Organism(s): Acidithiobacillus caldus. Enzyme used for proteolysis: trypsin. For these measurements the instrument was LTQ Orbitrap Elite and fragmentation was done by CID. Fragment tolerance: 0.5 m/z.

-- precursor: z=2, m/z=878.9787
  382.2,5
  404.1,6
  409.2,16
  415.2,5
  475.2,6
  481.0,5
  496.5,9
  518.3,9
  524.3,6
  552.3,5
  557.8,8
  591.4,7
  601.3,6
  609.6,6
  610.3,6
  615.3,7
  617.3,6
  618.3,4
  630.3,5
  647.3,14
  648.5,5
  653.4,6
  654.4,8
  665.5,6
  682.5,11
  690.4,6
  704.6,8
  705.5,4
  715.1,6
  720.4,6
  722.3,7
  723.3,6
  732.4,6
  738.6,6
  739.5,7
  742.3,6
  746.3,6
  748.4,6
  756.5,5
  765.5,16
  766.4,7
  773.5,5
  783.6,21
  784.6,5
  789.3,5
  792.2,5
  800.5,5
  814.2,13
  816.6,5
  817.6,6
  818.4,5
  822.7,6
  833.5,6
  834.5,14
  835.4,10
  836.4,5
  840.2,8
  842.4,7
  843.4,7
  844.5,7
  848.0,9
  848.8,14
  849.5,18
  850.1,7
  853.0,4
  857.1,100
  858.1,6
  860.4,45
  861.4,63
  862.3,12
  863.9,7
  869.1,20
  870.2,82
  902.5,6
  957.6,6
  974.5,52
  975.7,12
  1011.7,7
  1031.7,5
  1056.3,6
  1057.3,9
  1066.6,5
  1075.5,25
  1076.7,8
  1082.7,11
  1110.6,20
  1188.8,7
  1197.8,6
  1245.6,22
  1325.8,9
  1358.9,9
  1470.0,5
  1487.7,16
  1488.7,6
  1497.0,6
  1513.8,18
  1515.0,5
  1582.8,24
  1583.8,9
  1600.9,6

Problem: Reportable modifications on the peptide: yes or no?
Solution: No, none.

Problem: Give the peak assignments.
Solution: 870.2: p-H2O++, 974.5: y9, 860.4: y8-NH3, 1075.5: y10, 1582.8: b15, 1245.6: y12, 783.6: b7, 1110.6: b10, 1487.7: y14, 765.5: b7-H2O, 647.3: y6, 1082.7: a10, 682.5: b6, 1583.8: b15 iso1, 1358.9: y13, 1325.8: b12, 1076.7: y10 iso1, 1011.7: b9, 1197.8: b11, 746.3: y7, 1488.7: y14 iso1, 665.5: b6-NH3, 552.3: b5-NH3, 784.6: b7 iso1, 382.2: b3-NH3, 648.5: y6 iso1, 630.3: y6-NH3, 415.2: y4-NH3

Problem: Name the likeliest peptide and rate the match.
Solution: IRELGLTPMVSQGAER, 0.99

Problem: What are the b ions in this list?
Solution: b6, b7, b9, b10, b11, b12 and b15.